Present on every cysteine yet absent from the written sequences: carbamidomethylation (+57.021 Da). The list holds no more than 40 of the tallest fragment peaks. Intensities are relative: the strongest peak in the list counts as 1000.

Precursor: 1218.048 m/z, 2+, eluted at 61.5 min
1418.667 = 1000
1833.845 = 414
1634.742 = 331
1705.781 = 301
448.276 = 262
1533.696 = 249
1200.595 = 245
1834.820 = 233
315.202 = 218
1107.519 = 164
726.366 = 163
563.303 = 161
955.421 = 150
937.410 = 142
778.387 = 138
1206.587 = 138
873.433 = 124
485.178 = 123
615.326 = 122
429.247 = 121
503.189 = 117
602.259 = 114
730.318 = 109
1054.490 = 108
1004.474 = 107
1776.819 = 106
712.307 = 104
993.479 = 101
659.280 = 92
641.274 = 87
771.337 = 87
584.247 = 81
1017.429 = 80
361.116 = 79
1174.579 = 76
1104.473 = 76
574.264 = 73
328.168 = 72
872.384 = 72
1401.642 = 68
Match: AAGMGDVGAATDPDVNSQYWNPAK
How sure: 0.99
Next best: none in contention
Intensity explained: 69%; Source protein: Uncharacterized protein (PBR_0479, D8DZY2); Organism: Segatella baroniae; Neutral mass: 2434.081 Da
Matched peaks:
  315.202 y_3
  361.116 int. GMGD
  429.247 y_4
  485.178 b_6-H2O
  503.189 b_6
  574.264 a_7
  584.247 b_7-H2O
  602.259 b_7
  615.326 y_5
  641.274 b_8-H2O
  659.280 b_8
  712.307 b_9-H2O
  730.318 b_9
  778.387 y_6
  993.479 y_8
  1017.429 b_12
  1107.519 y_9
  1206.587 y_10
  1401.642 y_12-NH3
  1418.667 y_12
  1533.696 y_13
  1634.742 y_14
  1705.781 y_15
  1776.819 y_16
  1833.845 y_17

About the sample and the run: The analysed material came from Segatella baroniae B14. The sample: strain: B14; material: cells; medium: M2-B. Proteins were subjected to digestion with trypsin. Instrument: Q Exactive HF (fragmentation by HCD).